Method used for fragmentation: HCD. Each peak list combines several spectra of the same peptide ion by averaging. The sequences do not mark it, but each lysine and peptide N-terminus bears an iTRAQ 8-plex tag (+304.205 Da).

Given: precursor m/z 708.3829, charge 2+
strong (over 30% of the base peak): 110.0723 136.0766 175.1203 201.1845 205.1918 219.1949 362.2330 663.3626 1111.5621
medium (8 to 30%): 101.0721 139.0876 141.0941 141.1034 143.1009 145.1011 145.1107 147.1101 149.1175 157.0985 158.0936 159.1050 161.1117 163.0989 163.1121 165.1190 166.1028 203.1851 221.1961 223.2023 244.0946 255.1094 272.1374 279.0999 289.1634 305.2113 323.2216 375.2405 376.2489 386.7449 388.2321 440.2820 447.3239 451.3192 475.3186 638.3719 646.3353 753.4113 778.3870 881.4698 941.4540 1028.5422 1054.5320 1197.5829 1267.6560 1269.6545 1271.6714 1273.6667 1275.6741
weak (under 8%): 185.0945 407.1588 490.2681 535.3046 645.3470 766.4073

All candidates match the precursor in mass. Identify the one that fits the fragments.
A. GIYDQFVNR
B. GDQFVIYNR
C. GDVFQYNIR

Choose A, GIYDQFVNR. Ion matches (b and y): 14 for A, 4 for B and 3 for C.

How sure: very high, 99%
Ion assignments:
ion	m/z
imm(Q)	101.0721
imm(Y)	136.0766
y1-NH3	158.0936
y1	175.1203
y2-NH3	272.1374
y2	289.1634
tag ion	305.2113
b1	362.2330
y3	388.2321
YDQ internal	407.1588
a2	447.3239
b2	475.3186
y4	535.3046
b3	638.3719
y5-NH3	646.3353
y5	663.3626
b4	753.4113
y6	778.3870
b5	881.4698
y7	941.4540
b6	1028.5422
y8	1054.5320